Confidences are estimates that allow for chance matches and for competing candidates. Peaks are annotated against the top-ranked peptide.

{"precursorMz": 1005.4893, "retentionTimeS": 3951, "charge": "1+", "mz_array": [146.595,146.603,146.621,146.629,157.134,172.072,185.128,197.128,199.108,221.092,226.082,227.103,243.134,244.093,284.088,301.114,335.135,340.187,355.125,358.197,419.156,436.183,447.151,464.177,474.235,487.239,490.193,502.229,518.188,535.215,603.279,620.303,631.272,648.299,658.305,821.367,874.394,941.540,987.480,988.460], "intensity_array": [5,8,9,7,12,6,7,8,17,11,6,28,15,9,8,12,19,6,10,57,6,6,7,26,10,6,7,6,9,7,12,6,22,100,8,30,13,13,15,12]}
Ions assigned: 358.197 (y3), 487.239 (y4), 658.305 (y6), 821.367 (y7), 185.128 (b2), 648.299 (b6), 874.394 (b8), 243.134 (y2-18), 340.187 (y3-18), 502.229 (b5-17), 631.272 (b6-17), 157.134 (a2), 620.303 (a6), 987.480 (precursor-18), 988.460 (precursor-17), 172.072 (internal GN), 199.108 (internal EP-28), 221.092 (internal YG), 226.082 (internal NE-18), 227.103 (internal EP), 244.093 (internal NE), 301.114 (internal GNE), 335.135 (internal YGN), 464.177 (internal YGNE)
Sequences that fit:
1) AIYGNEPEI (0.99)
Mods: none
Monoisotopic mass: 1004.4815 Da
Error: +0.5 ppm
Intensity explained: 77%
Bond coverage: 5 of 8
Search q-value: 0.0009
Protein: Aldo-keto reductase family 1 member A1 (AKR1A1, P14550)
Location: 48-56
Species: Homo sapiens
Measured neutral mass: 1004.482 Da

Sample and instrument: In terms of species, the sample is from Homo sapiens. Sample details: run type: fraction series; strain: SK-N-MC expressing HLA-A*02:01; material: cells; health: Ewing sarcoma; treatment: untreated; extract: HLA class I peptides (bb7.2 immunoprecipitation); fraction: 8. Undigested sample; no protease applied. What were the spectra measured on? Orbitrap Fusion.